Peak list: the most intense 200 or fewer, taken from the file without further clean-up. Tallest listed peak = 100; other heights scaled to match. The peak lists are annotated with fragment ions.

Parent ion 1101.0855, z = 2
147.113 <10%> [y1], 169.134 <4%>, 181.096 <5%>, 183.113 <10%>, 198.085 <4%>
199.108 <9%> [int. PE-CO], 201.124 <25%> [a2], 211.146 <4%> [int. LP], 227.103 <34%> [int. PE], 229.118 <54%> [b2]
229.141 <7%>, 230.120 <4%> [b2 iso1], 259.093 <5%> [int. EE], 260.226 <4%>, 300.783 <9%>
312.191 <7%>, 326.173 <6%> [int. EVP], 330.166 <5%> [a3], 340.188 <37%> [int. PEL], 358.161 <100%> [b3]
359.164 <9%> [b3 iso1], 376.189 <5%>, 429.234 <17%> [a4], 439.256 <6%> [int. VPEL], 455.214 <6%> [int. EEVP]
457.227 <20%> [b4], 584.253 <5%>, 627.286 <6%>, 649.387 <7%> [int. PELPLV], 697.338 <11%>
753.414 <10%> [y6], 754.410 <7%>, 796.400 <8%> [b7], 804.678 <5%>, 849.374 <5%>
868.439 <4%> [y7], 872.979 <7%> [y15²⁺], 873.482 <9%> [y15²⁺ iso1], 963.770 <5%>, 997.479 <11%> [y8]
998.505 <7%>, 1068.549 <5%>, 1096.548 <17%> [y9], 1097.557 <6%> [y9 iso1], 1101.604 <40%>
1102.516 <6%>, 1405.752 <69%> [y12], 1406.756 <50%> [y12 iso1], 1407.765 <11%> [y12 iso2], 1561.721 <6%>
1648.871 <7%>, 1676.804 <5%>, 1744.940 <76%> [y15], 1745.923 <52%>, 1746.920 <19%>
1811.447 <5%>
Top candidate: VEEVPELPLVVEDKVESYK - 99%
PTMs: none
Chemical formula: C100H161N21O34
Mass error: +2.3 ppm
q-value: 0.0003

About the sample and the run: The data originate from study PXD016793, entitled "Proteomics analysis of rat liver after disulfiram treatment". This sample is of Rattus norvegicus origin. Conditions of this sample: strain: Sprague-Dawley; material: liver; treatment: none (standard diet alone); dose: 0 mg/kg body weight; medium: standard diet; time: 12 weeks. Enzyme used for proteolysis: trypsin. The fragmentation method was HCD, and the measurements were made on Q Exactive.